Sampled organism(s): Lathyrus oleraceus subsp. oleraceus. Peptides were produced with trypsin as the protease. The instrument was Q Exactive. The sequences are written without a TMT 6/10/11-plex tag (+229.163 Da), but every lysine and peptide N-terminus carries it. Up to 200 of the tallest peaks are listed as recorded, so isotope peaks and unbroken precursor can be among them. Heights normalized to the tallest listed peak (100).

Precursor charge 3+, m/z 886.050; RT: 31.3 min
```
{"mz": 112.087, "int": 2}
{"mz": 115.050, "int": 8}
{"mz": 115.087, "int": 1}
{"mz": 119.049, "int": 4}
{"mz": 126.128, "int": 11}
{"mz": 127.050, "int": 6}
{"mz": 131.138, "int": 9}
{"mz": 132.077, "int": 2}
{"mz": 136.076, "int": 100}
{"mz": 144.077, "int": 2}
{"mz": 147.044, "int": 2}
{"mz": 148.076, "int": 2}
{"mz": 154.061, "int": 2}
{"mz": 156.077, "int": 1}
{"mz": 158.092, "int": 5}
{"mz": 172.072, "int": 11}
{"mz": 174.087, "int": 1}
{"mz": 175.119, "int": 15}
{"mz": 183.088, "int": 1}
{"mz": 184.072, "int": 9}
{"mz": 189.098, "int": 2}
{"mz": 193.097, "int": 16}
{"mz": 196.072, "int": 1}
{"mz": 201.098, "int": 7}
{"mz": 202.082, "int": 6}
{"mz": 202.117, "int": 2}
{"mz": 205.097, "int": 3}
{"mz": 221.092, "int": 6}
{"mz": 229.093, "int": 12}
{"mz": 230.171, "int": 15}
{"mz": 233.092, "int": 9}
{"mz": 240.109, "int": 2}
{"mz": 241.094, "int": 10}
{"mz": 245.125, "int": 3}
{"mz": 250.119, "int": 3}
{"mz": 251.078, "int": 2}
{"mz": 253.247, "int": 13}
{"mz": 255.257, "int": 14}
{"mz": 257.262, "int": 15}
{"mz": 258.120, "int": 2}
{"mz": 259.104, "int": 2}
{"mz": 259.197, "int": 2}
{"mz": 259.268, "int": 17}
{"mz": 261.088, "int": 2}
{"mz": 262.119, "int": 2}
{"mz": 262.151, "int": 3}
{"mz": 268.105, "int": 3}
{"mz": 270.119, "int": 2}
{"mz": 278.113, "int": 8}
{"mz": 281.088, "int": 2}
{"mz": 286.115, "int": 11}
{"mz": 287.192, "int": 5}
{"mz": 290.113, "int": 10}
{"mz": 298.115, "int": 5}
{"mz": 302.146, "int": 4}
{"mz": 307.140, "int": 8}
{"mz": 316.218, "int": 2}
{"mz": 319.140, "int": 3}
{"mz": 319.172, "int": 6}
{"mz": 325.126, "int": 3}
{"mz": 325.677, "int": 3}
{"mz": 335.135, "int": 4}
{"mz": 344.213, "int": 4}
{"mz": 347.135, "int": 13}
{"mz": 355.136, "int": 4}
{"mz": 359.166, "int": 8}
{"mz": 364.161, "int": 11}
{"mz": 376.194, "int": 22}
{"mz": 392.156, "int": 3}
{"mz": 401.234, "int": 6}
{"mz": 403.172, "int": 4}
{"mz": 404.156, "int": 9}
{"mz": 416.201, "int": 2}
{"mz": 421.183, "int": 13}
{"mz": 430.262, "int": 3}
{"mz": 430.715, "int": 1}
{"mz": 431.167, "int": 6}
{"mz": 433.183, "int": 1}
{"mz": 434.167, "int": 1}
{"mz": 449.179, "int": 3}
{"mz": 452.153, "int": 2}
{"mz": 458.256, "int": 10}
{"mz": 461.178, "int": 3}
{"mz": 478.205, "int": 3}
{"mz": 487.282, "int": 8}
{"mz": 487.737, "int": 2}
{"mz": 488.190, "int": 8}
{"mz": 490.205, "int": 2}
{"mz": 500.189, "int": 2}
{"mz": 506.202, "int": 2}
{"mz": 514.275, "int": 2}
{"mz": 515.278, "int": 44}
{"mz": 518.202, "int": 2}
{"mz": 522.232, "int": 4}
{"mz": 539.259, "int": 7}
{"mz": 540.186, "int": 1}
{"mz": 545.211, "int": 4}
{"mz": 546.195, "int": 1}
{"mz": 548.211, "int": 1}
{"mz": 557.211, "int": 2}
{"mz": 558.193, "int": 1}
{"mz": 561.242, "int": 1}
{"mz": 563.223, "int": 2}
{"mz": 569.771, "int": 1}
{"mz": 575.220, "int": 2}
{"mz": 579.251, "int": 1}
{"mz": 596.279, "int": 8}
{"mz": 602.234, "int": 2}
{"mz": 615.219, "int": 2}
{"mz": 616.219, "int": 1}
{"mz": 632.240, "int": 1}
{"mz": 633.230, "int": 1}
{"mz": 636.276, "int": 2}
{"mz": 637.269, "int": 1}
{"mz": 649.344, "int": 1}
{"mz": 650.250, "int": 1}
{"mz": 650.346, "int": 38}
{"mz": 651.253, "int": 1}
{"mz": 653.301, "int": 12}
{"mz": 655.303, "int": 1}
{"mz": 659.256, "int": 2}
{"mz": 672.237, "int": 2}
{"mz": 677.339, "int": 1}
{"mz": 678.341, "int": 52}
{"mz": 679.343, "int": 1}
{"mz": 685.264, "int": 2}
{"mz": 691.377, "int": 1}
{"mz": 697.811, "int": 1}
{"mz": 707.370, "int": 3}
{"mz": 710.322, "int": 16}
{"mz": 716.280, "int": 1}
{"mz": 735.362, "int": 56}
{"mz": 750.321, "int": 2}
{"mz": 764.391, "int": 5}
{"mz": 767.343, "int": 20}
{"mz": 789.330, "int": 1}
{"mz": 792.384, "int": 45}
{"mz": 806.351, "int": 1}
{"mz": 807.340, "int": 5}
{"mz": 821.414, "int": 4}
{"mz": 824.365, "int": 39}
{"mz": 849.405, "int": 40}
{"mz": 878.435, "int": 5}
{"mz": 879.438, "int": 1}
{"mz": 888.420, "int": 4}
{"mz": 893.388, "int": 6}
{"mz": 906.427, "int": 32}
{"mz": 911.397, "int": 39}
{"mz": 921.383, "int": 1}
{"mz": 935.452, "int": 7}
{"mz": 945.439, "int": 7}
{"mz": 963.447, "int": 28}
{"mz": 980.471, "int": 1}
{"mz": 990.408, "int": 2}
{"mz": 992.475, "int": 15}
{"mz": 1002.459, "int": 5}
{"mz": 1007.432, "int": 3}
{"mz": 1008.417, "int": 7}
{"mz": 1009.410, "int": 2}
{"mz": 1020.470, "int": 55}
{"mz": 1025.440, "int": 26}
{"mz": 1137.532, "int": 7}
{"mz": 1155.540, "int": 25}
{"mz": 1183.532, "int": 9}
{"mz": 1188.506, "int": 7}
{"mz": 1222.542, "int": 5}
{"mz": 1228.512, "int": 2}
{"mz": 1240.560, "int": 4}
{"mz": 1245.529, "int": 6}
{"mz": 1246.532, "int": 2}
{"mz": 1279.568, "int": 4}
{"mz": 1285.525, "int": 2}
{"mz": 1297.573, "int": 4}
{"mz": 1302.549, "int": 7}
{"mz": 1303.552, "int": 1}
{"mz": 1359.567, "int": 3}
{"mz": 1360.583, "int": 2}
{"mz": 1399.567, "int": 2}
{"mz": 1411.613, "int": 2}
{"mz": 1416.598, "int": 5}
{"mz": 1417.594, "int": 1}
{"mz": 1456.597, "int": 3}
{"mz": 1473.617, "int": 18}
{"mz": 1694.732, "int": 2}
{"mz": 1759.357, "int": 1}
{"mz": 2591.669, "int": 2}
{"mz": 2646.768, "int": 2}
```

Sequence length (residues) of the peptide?
A total of 31 residues.

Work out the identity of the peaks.
y1 = 175.119, y2 = 262.151, y3 = 319.172, y4 = 376.194, y5 = 539.259, y6 = 596.279, y7 = 653.301, y8 = 710.322, y9 = 767.343, y10 = 824.365, y11 = 911.397, y12 = 1025.440, y13 = 1188.506, y14 = 1245.529, y15 = 1302.549, y16 = 1359.567, y17 = 1416.598, y18 = 1473.617, b1 = 287.192, b2 = 344.213, b3 = 401.234, b4 = 458.256, b5 = 515.278, b6 = 678.341, b7 = 735.362, b8 = 792.384, b9 = 849.405, b10 = 906.427, b11 = 963.447, b12 = 1020.470, b13 = 1183.532, b14 = 1240.560, b15 = 1297.573, b17 = 1411.613, y1-NH3 = 158.092, y2-NH3 = 245.125, y3-NH3 = 302.146, y4-NH3 = 359.166, y5-NH3 = 522.232, y6-NH3 = 579.251, y7-NH3 = 636.276, y9-NH3 = 750.321, y10-H2O = 806.351, y10-NH3 = 807.340, y11-H2O = 893.388, y12-H2O = 1007.432, y12-NH3 = 1008.417, y15-NH3 = 1285.525, y17-NH3 = 1399.567, b10-H2O = 888.420, b11-H2O = 945.439, b12-H2O = 1002.459, b14-H2O = 1222.542, b15-H2O = 1279.568, a1 = 259.197, a2 = 316.218, a4 = 430.262, a5 = 487.282, a6 = 650.346, a7 = 707.370, a8 = 764.391, a9 = 821.414, a10 = 878.435, a11 = 935.452, a12 = 992.475, a13 = 1155.540, internal GG = 115.050, internal GGG = 172.072, internal NS-CO = 174.087, internal NS-H2O = 184.072, internal GY-CO = 193.097, internal NS = 202.082, internal GY = 221.092, internal GGGG = 229.093, internal NSG-H2O = 241.094, internal YN-CO = 250.119, internal NSG = 259.104, internal YN = 278.113, internal GYN = 335.135, internal GGYN = 392.156, Imm-R-NH3 = 112.087, Imm-Y = 136.076, tag ion = 230.171, reporter = 126.128, reporter = 131.138, b6 isotope = 679.343, a10 isotope = 879.438, y14 isotope = 1246.532, y15 isotope = 1303.552, y17 isotope = 1417.594

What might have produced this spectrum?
{"GGGGGYGGGGGGYGGGGGYNSGGGGGYGGSR": "99%"}

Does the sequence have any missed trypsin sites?
Missed cleavages: none.

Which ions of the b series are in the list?
b1, b2, b3, b4, b5, b6, b7, b8, b9, b10, b11, b12, b13, b14, b15 and b17.

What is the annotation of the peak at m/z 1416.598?
That peak, m/z 1416.598, is y17: the last 17 residues (GGGGYNSGGGGGYGGSR), charge 1+.

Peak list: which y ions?
y1, y2, y3, y4, y5, y6, y7, y8, y9, y10, y11, y12, y13, y14, y15, y16, y17 and y18.